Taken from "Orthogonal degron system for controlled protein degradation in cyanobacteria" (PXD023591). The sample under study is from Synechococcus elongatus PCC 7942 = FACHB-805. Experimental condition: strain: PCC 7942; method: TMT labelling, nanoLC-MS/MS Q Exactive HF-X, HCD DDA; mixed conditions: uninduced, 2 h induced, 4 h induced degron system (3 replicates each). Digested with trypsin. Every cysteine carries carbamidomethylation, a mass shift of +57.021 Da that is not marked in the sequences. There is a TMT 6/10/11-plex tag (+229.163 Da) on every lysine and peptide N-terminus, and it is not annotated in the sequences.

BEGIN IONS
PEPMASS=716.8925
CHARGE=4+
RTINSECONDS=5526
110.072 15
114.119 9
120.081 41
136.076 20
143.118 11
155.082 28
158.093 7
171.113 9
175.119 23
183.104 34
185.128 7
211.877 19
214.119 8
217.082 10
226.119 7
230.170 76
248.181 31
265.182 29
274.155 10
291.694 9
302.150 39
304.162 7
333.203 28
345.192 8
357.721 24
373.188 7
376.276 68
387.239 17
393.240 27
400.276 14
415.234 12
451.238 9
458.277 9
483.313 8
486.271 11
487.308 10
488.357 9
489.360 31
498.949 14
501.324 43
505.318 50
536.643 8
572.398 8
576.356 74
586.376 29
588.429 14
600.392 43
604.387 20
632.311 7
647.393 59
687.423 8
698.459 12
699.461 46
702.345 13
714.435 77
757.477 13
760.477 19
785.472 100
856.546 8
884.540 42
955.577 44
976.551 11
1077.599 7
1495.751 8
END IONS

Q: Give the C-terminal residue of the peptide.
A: Lysine, symbol K.

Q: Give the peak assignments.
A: [(785.47, "b6"), (714.44, "b5"), (230.17, "tag ion"), (576.36, "y3"), (376.28, "y1"), (647.39, "y4"), (505.32, "y2"), (955.58, "b8"), (600.39, "b4"), (501.32, "b3"), (884.54, "b7"), (120.08, "imm(F)"), (302.15, "PGF internal"), (155.08, "PG internal"), (760.48, "y5"), (400.28, "b2"), (757.48, "a6"), (415.23, "PGFI internal"), (976.55, "y7"), (486.27, "PGFIA internal"), (143.12, "AV-CO internal"), (487.31, "y2-H2O"), (217.08, "TD internal"), (171.11, "AV internal"), (1495.75, "y12"), (856.55, "a7"), (214.12, "VN internal"), (572.40, "a4"), (483.31, "b3-H2O"), (185.13, "IA internal"), (226.12, "APG internal"), (1077.60, "y8"), (373.19, "APGF internal")]

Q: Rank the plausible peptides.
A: GITVNAVAPGFIATDMTSELAAEK
Match probability: 99%
Alternative assignments: none